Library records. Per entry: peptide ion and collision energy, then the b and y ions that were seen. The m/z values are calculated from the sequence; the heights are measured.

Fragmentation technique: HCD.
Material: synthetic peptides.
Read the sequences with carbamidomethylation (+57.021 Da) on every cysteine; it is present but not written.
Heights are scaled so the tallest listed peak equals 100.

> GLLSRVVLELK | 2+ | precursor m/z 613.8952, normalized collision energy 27
147.113   31 y1
171.113   3 b2
260.197   72 y2
284.197   1 b3
371.229   6 b4
389.239   7 y3
419.779   2 b8++
484.300   9 b9++
502.324   8 y4
527.330   3 b5
528.842   5 y9++
540.842   3 b10++
601.392   3 y5
626.398   3 b6
700.460   2 y6
725.467   13 b7
838.551   18 b8
856.561   1 y7
943.594   3 y8
967.594   100 b9
1056.678   3 y9
1080.678   38 b10

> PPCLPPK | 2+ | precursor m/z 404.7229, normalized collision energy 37
147.113   14 y1
195.113   8 b2
244.166   42 y2
341.218   90 y3
355.143   47 b3
356.197   7 y6++
454.302   6 y4
468.228   100 b4
565.280   5 b5
614.333   5 y5
711.386   12 y6

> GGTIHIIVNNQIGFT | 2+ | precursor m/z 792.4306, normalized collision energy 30
120.066   10 y1
267.134   50 y2
437.239   20 y4
466.241   50 b5
510.285   70 b10++
574.315   80 b11++
579.325   90 b6
630.857   10 b12++
679.341   20 y6
692.409   100 b7
791.477   90 b8
905.520   50 b9
1019.563   40 b10
1147.622   80 b11
1260.706   20 b12
1317.727   20 b13

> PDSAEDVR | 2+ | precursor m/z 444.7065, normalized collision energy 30
175.119   18 y1
213.087   17 b2
274.187   100 y2
300.119   25 b3
371.156   8 b4
389.214   14 y3
500.199   3 b5
518.257   29 y4
589.294   47 y5
615.226   18 b6
676.326   6 y6
791.353   6 y7

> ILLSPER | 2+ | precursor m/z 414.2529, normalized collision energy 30
175.119   11 y1
227.175   24 b2
401.214   12 y3
488.246   31 y4
601.330   100 y5
714.414   27 y6

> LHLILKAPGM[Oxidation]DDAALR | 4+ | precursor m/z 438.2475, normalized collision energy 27
175.119   35 y1
180.124   6 y3++
251.150   55 b2
288.203   69 y2
359.240   100 y3
359.752   3 b6++
364.234   35 b3
395.271   10 b7++
402.562   3 b11+++
430.277   89 y4
440.904   2 b12+++
443.797   4 b8++
472.308   75 b9++
477.318   29 b4
481.224   2 y9++
545.304   18 y5
545.826   18 b10++
546.299   6 y15+++
590.402   15 b5
603.339   26 b11++
660.331   19 y6
660.853   18 b12++
696.371   4 b13++
718.497   2 b6
789.535   4 b7

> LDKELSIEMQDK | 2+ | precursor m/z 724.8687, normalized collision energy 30
147.113   12 y1
229.118   4 b2
262.140   24 y2
357.213   18 b3
390.198   16 y3
486.256   53 b4
521.239   32 y4
599.340   36 b5
610.813   93 y10++
650.281   34 y5
668.327   38 y11++
686.372   11 b6
763.365   28 y6
799.456   5 b7
850.398   100 y7
928.499   4 b8
963.482   91 y8
1092.524   74 y9
1220.619   5 y10
1302.625   4 b11